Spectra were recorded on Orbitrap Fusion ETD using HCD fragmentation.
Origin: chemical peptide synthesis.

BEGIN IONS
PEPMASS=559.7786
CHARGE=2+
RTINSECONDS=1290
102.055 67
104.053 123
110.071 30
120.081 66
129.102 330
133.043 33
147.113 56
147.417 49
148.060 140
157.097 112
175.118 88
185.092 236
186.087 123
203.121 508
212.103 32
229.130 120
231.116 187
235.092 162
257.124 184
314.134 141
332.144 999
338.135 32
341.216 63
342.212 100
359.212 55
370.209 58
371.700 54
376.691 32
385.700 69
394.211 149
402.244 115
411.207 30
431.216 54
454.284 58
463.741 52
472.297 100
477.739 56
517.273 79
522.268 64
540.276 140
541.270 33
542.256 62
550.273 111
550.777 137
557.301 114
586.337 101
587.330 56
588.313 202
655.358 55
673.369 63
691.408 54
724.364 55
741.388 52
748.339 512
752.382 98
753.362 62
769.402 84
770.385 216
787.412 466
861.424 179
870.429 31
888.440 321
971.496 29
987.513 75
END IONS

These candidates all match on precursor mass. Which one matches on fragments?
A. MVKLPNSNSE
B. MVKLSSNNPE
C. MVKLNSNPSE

C fits best. Tally of matched b and y ions: 10 for A, 7 for B and 13 for C.

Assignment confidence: 0.99
Peak annotations:
102.055 → Imm-E
104.053 → Imm-M
148.060 → y1
157.097 → internal PS-CO
185.092 → internal PS
203.121 → a2
212.103 → internal NP
231.116 → b2
235.092 → y2
314.134 → y3-H2O
332.144 → y3
359.212 → b3
385.700 → b7-NH3^2
394.211 → b7^2
454.284 → b4-H2O
472.297 → b4
477.739 → b9-NH3^2
550.777 → precursor-H2O^2
586.337 → b5
655.358 → b6-H2O
673.369 → b6
769.402 → b7-H2O
770.385 → b7-NH3
787.412 → b7
870.429 → y8-H2O
888.440 → y8
971.496 → b9
987.513 → y9